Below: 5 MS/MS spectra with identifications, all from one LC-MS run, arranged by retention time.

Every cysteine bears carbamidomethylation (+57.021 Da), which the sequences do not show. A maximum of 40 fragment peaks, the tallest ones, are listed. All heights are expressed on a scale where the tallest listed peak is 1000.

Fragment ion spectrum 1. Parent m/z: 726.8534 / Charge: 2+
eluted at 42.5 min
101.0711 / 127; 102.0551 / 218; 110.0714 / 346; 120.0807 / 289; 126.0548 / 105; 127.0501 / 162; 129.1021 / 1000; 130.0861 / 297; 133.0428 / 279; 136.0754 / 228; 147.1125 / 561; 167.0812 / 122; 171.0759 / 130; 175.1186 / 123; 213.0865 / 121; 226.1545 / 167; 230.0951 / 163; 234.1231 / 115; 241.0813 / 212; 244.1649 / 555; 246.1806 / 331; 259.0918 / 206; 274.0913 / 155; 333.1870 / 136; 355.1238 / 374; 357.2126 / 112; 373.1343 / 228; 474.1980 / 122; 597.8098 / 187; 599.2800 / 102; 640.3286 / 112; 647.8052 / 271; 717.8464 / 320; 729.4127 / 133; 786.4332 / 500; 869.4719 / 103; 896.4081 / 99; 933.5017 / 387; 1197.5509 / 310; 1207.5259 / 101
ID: EENFFGPKEEVK
Match probability: 99%
Chemical formula: C66H97N15O22; Matched intensity: 59%; Cleavages seen: 7 of 11
Ion assignments:
| m/z | ion |
|---|---|
| 102.06 | a1 |
| 120.08 | Imm-F |
| 129.10 | y1-H2O |
| 130.09 | y1-NH3 |
| 147.11 | y1 |
| 226.15 | int. PK |
| 241.08 | b2-H2O |
| 246.18 | y2 |
| 259.09 | b2 |
| 355.12 | b3-H2O |
| 357.21 | y3-H2O |
| 373.13 | b3 |
| 597.81 | y10²⁺ |
| 717.85 | p-H2O²⁺ |
| 729.41 | y6 |
| 786.43 | y7 |
| 933.50 | y8 |
| 1207.53 | b10 |

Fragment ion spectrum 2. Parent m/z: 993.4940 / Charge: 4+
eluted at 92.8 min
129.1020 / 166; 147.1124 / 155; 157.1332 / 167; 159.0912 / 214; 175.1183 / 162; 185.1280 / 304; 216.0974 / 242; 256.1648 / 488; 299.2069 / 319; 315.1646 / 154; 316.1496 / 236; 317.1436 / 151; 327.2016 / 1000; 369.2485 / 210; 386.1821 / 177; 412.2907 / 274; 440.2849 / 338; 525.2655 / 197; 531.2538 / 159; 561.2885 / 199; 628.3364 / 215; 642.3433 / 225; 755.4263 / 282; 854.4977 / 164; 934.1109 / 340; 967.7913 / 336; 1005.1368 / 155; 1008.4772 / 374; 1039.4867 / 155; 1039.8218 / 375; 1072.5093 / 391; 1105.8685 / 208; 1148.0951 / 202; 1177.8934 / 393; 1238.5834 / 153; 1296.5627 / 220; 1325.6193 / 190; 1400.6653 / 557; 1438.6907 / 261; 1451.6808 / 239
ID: LAAAISEVVSQTPASTTQAGAPPRDTSQSDKDLDDALDK at M+1
Match probability: 90%
Chemical formula: C165H273N47O66; Matched intensity: 67%; Cleavages seen: 12 of 38
Ion assignments:
| m/z | ion |
|---|---|
| 129.10 | y1-H2O |
| 147.11 | y1 |
| 157.13 | a2 |
| 185.13 | b2 |
| 216.10 | int. SQ |
| 256.16 | b3 |
| 299.21 | a4 |
| 315.16 | int. VSQ |
| 316.15 | int. SEV |
| 317.14 | int. SQT |
| 327.20 | b4 |
| 412.29 | a5 |
| 440.28 | b5 |
| 561.29 | y5 |
| 755.43 | b8 |
| 854.50 | b9 |
| 934.11 | y27³⁺ |
| 967.79 | y28³⁺ |
| 1008.48 | y18²⁺ |
| 1039.49 | y30³⁺ |
| 1039.82 | y30³⁺ M+1 |
| 1072.51 | y20²⁺ |
| 1400.67 | y27²⁺ |

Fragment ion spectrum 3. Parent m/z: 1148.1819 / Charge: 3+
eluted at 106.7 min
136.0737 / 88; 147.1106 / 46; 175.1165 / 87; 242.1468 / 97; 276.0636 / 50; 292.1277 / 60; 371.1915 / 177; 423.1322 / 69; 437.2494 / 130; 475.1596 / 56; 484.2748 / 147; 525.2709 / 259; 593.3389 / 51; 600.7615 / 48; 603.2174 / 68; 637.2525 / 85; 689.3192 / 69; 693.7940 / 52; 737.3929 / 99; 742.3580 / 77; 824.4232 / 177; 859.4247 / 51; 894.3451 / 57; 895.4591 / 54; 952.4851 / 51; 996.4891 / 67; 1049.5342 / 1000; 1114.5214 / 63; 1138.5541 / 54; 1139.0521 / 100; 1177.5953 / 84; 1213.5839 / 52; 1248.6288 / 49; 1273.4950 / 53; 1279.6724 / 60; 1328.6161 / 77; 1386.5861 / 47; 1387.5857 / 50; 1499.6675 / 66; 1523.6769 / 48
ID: FCDVKDETYDLLYQQCDAQPGASGSGVYVR at M+1
Match probability: 85%
Chemical formula: C148H221N39O52S2; Matched intensity: 68%; Cleavages seen: 15 of 29
Ion assignments:
| m/z | ion |
|---|---|
| 136.07 | Imm-Y |
| 175.12 | y1 |
| 276.06 | int. CD |
| 292.13 | int. YQ |
| 423.13 | b3 |
| 437.25 | y3 |
| 475.16 | int. QCDA |
| 525.27 | y11²⁺ |
| 593.34 | y5 |
| 637.25 | b10²⁺ |
| 693.79 | b11²⁺ |
| 737.39 | y7 |
| 824.42 | y8 |
| 895.46 | y9 |
| 952.49 | y10 |
| 1049.53 | y11 |
| 1177.60 | y12 |
| 1248.63 | y13 |
| 1273.50 | b10 |
| 1386.59 | b11 |
| 1387.59 | b11 M+1 |
| 1499.67 | b12 |
| 1523.68 | y15 |

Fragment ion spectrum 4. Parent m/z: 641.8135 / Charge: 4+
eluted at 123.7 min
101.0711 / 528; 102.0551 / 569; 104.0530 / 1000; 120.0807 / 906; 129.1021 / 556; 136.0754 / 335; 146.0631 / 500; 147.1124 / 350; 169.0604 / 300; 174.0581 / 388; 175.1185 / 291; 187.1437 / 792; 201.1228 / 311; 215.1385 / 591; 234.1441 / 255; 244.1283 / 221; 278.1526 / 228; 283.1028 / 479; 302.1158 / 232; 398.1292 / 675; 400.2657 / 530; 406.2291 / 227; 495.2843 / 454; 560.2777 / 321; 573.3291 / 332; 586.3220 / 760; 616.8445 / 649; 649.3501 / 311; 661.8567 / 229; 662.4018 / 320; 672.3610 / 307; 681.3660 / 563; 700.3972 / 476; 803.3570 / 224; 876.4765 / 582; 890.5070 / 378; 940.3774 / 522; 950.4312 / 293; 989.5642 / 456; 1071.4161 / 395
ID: EGNDLYHEMIESGVINLKDATSK at M+1
Match probability: 90%
Chemical formula: C109H175N29O40S; Matched intensity: 53%; Cleavages seen: 9 of 22
Ion assignments:
| m/z | ion |
|---|---|
| 102.06 | a1 |
| 104.05 | Imm-M |
| 129.10 | y1-H2O |
| 136.08 | Imm-Y |
| 147.11 | y1 |
| 169.06 | b2-H2O |
| 234.14 | y2 |
| 244.13 | int. KD |
| 283.10 | b3-H2O |
| 398.13 | b4-H2O |
| 406.23 | y4 |
| 495.28 | y9²⁺ |
| 573.33 | y11²⁺ |
| 616.84 | y12²⁺ |
| 649.35 | y6 |
| 672.36 | y13-H2O²⁺ |
| 681.37 | y13²⁺ |
| 876.48 | y8 |
| 940.38 | b8-H2O |
| 989.56 | y9 |
| 1071.42 | b9-H2O |

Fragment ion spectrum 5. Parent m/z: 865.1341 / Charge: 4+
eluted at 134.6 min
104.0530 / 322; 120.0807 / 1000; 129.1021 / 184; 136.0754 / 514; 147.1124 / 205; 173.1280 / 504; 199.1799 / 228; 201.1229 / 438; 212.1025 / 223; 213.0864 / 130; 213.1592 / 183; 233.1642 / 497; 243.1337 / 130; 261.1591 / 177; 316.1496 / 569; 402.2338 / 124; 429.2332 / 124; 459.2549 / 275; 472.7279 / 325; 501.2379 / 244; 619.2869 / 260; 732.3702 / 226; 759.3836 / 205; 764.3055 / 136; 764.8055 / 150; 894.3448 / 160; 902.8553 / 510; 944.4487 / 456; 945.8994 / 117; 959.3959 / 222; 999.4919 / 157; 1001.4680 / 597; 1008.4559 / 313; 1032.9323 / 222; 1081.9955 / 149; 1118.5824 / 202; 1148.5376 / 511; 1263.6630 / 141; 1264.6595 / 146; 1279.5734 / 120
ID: LFPNSLDQTDMHGDSEYNIMFGPDICGPGTK at M+1
Match probability: 90%
Chemical formula: C149H222N38O51S3; Matched intensity: 71%; Cleavages seen: 11 of 30
Ion assignments:
| m/z | ion |
|---|---|
| 104.05 | Imm-M |
| 120.08 | Imm-F |
| 129.10 | y1-H2O |
| 136.08 | Imm-Y |
| 147.11 | y1 |
| 173.13 | int. SL-CO |
| 201.12 | int. SL |
| 212.10 | int. PN |
| 213.09 | int. PD |
| 233.16 | a2 |
| 261.16 | b2 |
| 316.15 | int. SLD |
| 402.23 | y4 |
| 459.25 | y5 |
| 472.73 | y9²⁺ |
| 501.24 | y10²⁺ |
| 619.29 | y6 |
| 732.37 | y7 |
| 944.45 | y9 |
| 1001.47 | y10 |
| 1032.93 | b18²⁺ |
| 1148.54 | y11 |
| 1279.57 | y12 |

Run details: Organism of origin: Homo sapiens. The sample: method: strong cation exchange fractionation; extract: strong cation exchange peptide fraction; fraction: SCX fraction 4. Proteolytic enzyme: trypsin. The technique used to fragment the peptides was HCD.